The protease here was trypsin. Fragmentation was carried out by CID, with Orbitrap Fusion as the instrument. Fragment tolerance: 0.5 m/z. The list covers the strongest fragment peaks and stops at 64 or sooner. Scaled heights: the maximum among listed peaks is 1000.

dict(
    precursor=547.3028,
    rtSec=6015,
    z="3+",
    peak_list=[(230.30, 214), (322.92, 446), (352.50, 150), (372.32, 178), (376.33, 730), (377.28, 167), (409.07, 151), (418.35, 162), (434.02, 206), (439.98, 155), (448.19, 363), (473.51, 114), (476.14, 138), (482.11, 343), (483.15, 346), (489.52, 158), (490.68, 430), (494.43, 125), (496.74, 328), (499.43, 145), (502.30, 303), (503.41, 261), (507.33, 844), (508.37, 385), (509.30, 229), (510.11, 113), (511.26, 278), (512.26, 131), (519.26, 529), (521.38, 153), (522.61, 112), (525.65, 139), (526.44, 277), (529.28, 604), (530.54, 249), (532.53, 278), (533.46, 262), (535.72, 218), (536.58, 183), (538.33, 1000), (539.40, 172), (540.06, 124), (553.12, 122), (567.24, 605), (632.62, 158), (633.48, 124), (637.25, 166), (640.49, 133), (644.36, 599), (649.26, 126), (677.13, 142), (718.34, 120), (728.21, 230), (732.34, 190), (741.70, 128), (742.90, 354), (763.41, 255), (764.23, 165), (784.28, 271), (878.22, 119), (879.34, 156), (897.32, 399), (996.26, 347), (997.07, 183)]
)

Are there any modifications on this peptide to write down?
Yes, it is modified: a TMT 6/10/11-plex tag on the N-terminus and a TMT 6/10/11-plex tag on K9.

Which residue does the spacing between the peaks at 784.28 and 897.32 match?
The two peaks differ by 113.04; this matches leucine or isoleucine (L/I), residue mass 113.08.

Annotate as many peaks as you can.
376.33 [y1+], 507.33 [y2+], 644.36 [y3+], 322.92 [y3++], 372.32 [y4++], 502.30 [y6++], 637.25 [b3+], 784.28 [b4+], 897.32 [b5+], 567.24 [b7++ or y7++], 377.28 [y1+ isotope], 508.37 [y2+ isotope]

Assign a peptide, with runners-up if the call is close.
[TMT6plex]-YDEFLVHMK[TMT6plex], probability 0.99

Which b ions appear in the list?
b3, b4 and b5.

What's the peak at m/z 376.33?
The peak at m/z 376.33 is assigned to y1+, which represents the last residue (K), charge 1+.

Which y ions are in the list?
y1, y2, y3, y4 and y6.

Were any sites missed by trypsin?
No, none.